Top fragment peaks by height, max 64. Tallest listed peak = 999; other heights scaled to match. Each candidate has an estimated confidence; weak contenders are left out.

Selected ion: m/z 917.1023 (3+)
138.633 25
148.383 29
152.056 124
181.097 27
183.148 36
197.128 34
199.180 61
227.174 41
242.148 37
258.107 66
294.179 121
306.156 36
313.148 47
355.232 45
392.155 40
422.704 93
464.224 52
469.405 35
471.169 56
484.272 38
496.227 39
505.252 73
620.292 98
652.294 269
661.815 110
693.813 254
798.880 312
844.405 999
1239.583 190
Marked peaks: y2 306.156 | y4 505.252 | y7 844.405 | y7²⁺ 422.704 | y8²⁺ 496.227 | y12²⁺ 652.294 | b2 227.174 | b3 355.232 | b4 484.272 | y8-CH4SO²⁺ 464.224 | y12-CH4SO 1239.583 | y12-CH4SO²⁺ 620.292 | y13-H3PO4²⁺ 693.813 | y15-H3PO4²⁺ 798.880 | a2 199.180 | LQ internal 242.148 | QE internal 258.107 | PSGA internal 313.148 | PLT(+79.97) internal 392.155
Top candidate: LLQETELVEPLT(+79.97)PSGAM(+15.99)PNQAQMR (confidence 85%)
Calculated monoisotopic mass: 2748.2864 Da; Intensity explained: 82%; Bonds covered: 8 of 23; Organism: Homo sapiens; Neutral mass: 2748.285 Da; Order taken from the database: T5-T12, P13-A16, P18-Q20, A21-Q22, M23-R24

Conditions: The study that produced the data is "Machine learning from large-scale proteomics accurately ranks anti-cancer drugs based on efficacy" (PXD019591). Derived from Homo sapiens. Recorded for this sample: material: cancer cell line. The digesting enzyme was trypsin. MS instrument: Q Exactive Plus.